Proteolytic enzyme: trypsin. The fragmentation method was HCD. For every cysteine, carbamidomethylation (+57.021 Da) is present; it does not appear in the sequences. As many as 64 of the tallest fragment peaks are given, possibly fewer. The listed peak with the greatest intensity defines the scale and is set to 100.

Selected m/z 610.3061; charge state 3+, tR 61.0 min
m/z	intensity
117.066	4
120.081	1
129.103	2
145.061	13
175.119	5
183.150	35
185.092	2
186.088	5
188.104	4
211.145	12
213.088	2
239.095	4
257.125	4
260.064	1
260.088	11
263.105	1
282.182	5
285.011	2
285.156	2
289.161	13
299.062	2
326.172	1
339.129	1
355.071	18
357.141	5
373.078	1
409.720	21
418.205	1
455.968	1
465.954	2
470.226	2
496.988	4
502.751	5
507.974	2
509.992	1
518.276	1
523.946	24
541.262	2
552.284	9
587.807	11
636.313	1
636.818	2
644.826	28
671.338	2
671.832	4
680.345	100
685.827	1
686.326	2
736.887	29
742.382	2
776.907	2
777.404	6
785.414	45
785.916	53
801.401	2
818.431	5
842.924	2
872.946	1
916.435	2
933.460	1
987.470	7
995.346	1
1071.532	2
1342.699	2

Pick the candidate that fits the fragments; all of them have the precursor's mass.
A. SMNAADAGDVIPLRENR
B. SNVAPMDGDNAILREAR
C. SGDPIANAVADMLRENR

Answer: C (SGDPIANAVADMLRENR). Matched b and y ions: 3 for A, 2 for B and 19 for C.

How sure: 99%
Ions assigned: 117.066 = a2+ | 145.061 = b2+ | 175.119 = y1+ | 183.150 = internal-PI-CO | 185.092 = internal-DP-CO | 186.088 = internal-AN | 211.145 = internal-PI | 213.088 = internal-DP | 257.125 = internal-ANA | 260.088 = b3+ | 282.182 = internal-PIA | 285.156 = internal-NAV | 289.161 = y2+ | 326.172 = internal-DPI | 339.129 = b4-H2O+ | 357.141 = b4+ | 409.720 = y6++ | 418.205 = y3+ | 470.226 = b5+ | 502.751 = y8++ | 523.946 = y14+++ | 541.262 = b6+ | 552.284 = y9++ | 587.807 = y10++ | 636.313 = y11-NH3++ | 636.818 = y11-NH3++ iso1 | 644.826 = y11++ | 671.338 = y12-H2O++ | 671.832 = y12-NH3++ | 680.345 = y12++ | 736.887 = y13++ | 776.907 = y14-NH3++ | 785.414 = y14++ | 785.916 = y14++ iso1 | 801.401 = y6-NH3+ | 818.431 = y6+ | 842.924 = y15++ | 916.435 = y7-NH3+ | 933.460 = y7+ | 987.470 = y8-NH3+